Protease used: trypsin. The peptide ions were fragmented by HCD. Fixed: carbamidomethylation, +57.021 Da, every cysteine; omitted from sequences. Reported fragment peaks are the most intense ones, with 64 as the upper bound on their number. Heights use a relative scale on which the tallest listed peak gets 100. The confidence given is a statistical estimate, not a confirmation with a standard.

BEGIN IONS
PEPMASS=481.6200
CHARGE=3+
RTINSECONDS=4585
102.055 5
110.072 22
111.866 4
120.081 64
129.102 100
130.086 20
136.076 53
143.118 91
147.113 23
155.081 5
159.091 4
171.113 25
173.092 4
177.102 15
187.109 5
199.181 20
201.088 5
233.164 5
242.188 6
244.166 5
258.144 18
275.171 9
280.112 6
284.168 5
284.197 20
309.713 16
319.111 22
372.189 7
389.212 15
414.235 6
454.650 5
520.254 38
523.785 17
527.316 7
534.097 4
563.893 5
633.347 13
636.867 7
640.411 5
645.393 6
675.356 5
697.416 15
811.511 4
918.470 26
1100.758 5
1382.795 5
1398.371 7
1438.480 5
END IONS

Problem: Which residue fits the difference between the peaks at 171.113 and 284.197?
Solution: The match is leucine or isoleucine (L/I): gap 113.084, residue mass 113.084.

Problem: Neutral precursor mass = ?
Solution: From (m/z − 1.00728) × 3 we get 1441.838 Da.

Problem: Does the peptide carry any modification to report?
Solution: The answer is no.

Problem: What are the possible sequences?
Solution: GLILKGDILMNQK (0.99)

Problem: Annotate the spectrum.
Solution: 129.10 y1-H2O, 143.12 a2, 520.25 y4, 918.47 y8, 171.11 b2, 147.11 y1, 284.20 b3, 130.09 y1-NH3, 258.14 y2-NH3, 523.79 y9²⁺, 389.21 y3, 275.17 y2, 636.87 y11²⁺, 372.19 y3-NH3, 242.19 internal-LK, 414.24 internal-LKGD

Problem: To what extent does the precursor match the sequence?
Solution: The mass error is +3.8 ppm, as the calculated m/z is 481.6182.

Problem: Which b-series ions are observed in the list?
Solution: b2 and b3.

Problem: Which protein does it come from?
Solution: Protein O-mannosyl-transferase TMTC3 (TMTC3, Q6ZXV5), residues 739 to 751.

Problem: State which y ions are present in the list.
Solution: y1, y2, y3, y4, y8, y9 and y11.